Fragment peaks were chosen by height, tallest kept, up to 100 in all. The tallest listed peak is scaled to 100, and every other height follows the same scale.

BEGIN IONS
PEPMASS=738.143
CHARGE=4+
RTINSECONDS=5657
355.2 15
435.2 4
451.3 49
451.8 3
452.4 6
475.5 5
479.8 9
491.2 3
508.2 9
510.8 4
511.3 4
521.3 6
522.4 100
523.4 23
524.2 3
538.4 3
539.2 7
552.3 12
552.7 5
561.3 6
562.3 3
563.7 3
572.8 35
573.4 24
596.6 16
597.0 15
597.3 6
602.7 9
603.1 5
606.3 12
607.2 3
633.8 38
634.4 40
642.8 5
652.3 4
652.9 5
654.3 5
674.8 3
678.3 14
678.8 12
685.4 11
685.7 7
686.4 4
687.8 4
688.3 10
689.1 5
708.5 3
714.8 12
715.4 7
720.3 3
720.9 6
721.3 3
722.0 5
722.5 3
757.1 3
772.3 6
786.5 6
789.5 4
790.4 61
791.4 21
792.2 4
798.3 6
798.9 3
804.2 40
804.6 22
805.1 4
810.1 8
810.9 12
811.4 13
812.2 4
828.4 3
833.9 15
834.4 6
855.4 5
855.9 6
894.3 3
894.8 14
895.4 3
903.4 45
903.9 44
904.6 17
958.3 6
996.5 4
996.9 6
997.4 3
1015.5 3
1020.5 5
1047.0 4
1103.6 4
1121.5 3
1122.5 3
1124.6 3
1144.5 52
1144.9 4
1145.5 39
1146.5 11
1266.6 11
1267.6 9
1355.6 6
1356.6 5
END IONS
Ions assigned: y1+ +K(tmtpro) (451.3), y2+ +A (522.4), y3+ +Y (685.4), y4+ +T (786.5), y14++ (903.4), y16++ +GE (996.5), b1+ +(tmtpro)-W (491.2), b2+ +D (606.3), b4+ +PS (790.4), b6++ +PA (479.8), b7+ +G (1015.5), b7++ (508.2), b8+ +E (1144.5), b8++ (572.8), y2+ iso1 (523.4), b2+ iso1 (607.2), b4+ iso1 (791.4)
Ranking:
#1 (tmtpro)-WDPSPAGEPPNDLDIIAATYAK(tmtpro) [0.98]
Calculated mass: 2948.5417 Da
Backbone bonds with an ion: 10 of 21
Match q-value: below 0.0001
From protein: TerD domain-containing protein (KY5_5934c, A0A291QH69)
Position in protein: 17-38
Organism: Streptomyces formicae
Neutral mass: 2948.543 Da
Order not shown by the fragments: P3-S4, P5-A6, P9-A18

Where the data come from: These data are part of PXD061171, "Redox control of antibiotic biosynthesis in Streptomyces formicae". The origin of the sample is Streptomyces formicae. Conditions of this sample: material: whole-cell biomass; medium: SFM agar; time: 5 days growth. Digested with trypsin. Run on Orbitrap Eclipse, fragmented with CID. Low-resolution MS/MS; allow 0.5 m/z on fragment masses.